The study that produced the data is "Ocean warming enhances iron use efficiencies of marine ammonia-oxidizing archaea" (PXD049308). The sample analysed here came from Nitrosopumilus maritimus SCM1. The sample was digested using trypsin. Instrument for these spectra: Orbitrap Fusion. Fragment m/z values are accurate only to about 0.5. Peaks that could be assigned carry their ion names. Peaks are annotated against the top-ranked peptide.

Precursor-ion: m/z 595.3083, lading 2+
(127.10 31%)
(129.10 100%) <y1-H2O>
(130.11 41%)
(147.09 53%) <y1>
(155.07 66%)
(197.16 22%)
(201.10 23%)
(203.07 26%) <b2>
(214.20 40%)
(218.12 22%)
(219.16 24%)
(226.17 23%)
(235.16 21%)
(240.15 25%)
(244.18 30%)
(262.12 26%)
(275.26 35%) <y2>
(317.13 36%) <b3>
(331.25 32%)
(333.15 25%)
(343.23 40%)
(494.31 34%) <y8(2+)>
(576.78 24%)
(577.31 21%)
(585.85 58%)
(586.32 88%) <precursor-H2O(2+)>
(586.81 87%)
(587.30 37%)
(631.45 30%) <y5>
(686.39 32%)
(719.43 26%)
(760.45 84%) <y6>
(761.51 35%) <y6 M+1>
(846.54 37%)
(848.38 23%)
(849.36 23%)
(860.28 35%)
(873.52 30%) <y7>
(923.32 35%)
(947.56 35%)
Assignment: SDNIEEQVKK
Estimated confidence: firm, 99%
Mods: none
Precursor error: +2.9 ppm
Backbone bonds with an ion: 6 of 9
Measured neutral mass: 1188.602 Da
Order not fixed by the main ion series: S1-D2, E6-V8